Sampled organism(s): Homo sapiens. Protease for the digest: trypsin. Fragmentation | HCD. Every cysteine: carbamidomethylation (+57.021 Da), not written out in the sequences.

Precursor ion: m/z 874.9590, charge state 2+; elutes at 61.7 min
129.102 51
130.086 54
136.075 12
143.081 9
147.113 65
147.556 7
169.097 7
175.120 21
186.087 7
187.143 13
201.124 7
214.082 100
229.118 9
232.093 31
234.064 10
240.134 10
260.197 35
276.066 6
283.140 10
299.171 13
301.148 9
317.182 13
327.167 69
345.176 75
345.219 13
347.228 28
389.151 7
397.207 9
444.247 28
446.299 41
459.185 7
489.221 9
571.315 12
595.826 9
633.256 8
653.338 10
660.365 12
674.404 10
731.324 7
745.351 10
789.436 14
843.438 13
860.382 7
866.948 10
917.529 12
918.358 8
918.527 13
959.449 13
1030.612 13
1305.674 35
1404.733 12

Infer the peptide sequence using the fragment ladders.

With m/z 874.9590 and charge 2+, the precursor has a neutral mass of 1747.903 Da.

y series, reading in from the C-terminus, initial value water plus a proton (19.018):
y1 147.113: +128.095 = K
y2 260.197: +113.084 = L/I
y3 347.228: +87.031 = S
y4 446.299: +99.071 = V
y6 674.404: +228.105 = a gap that could be D + L/I, or E + V, or M + P, or N + N
y7 789.436: +115.032 = D
y8 917.529: +128.093 = K
y9 1030.612: +113.083 = L/I
y11 1305.674: +275.062 = a gap that could be C(+57.02) + D
y12 1404.733: +99.059 = V
Subtracting the last y ion from MH+: 344.18 = an unread stretch

b ladder, read from the N-terminal end, beginning with a proton (1.007):
b2 232.093: +231.086 = a gap that could be A + C(+57.02)
b3 345.176: +113.083 = L/I
b4 444.247: +99.071 = V

These singly charged ions give only part of the sequence: {231.086}LV{275.062}LKD{228.105}VSLK. Read L as L or I.

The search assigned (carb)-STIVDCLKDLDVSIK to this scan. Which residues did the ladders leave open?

(carb)-ST accounts for the 231.086 gap (calc. 231.086).
DC(cam) accounts for the 275.062 gap (calc. 275.058).
LD accounts for the 228.105 gap (calc. 228.111).
The whole peptide comes to 1747.903 Da, against 1747.903 measured.

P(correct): 99%
Identified fragments: 147.113 is y1 | 260.197 is y2 | 347.228 is y3 | 446.299 is y4 | 674.404 is y6 | 789.436 is y7 | 917.529 is y8 | 1030.612 is y9 | 595.826 is y10++ | 1305.674 is y11 | 653.338 is y11++ | 1404.733 is y12 | 232.093 is b2 | 345.176 is b3 | 444.247 is b4 | 129.102 is y1-H2O | 130.086 is y1-NH3 | 214.082 is b2-H2O | 327.167 is b3-H2O | 317.182 is a3 | 201.124 is internal-SI | 229.118 is internal-DL | 276.066 is internal-DC | 389.151 is internal-DCL | 918.527 is y8 13C